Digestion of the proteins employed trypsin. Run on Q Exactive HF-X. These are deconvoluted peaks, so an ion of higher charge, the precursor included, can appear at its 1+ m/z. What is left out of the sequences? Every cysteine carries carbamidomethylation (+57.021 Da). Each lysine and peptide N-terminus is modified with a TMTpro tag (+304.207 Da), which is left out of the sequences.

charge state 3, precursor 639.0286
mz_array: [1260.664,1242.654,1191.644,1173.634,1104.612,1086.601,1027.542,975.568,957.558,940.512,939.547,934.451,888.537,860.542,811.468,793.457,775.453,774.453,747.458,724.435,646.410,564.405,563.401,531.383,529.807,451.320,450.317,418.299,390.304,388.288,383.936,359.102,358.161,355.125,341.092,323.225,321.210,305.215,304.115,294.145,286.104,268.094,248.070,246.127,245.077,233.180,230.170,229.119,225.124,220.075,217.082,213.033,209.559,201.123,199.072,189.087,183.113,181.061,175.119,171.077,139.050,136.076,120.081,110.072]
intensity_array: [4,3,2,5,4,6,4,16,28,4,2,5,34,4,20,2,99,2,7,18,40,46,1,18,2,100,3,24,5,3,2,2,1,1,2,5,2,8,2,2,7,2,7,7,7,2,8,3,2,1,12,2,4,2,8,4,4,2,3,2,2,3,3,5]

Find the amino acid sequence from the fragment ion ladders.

From precursor m/z 639.0286 and charge 3+, the neutral mass comes to 1914.064 Da.

y fragments, read from the C-terminus, starting with one water and one proton (19.018):
y1 451.320: +432.302 = K(+304.21)
y2 564.405: +113.085 = L/I
y3 724.435: +160.030 = C(+57.02)
y4 811.468: +87.033 = S
y5 940.512: +129.044 = E
y6 1027.542: +87.030 = S
The gap from the last y ion to the whole peptide (MH+) is 887.53, which corresponds to a gap, left open

With a proton (1.007) as the starting point, the b ladder from the N-terminus reads:
b1 418.299: +417.292 = L/I with the terminal +304.21
b2 531.383: +113.084 = L/I
b3 646.410: +115.027 = D
b4 775.453: +129.043 = E
b5 888.537: +113.084 = L/I
b6 975.568: +87.031 = S
b7 1104.612: +129.044 = E
b8 1191.644: +87.032 = S
Remainder from the last b ion to MH+ minus water: 705.42 = a gap, left open

Spectrum assigned to ILDELSESCIK (calc. 1914.063 Da). Note that the steps do not separate L from I.

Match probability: 99%
Peaks accounted for:
mz,ion
183.113,internal LS-H2O
189.087,internal SE-CO
199.072,internal SE-H2O
201.123,internal LS
217.082,internal SE
220.075,internal SC-CO
229.119,internal LD
245.077,internal DE
248.070,internal SC
286.104,internal SES-H2O
304.115,internal SES
305.215,whole tag
358.161,internal LDE
390.304,a_1
418.299,b_1
451.320,y_1
531.383,b_2
564.405,y_2
646.410,b_3
724.435,y_3
747.458,a_4
775.453,b_4
793.457,y_4-H2O
811.468,y_4
860.542,a_5
888.537,b_5
940.512,y_5
957.558,b_6-H2O
975.568,b_6
1027.542,y_6
1086.601,b_7-H2O
1104.612,b_7
1173.634,b_8-H2O
1191.644,b_8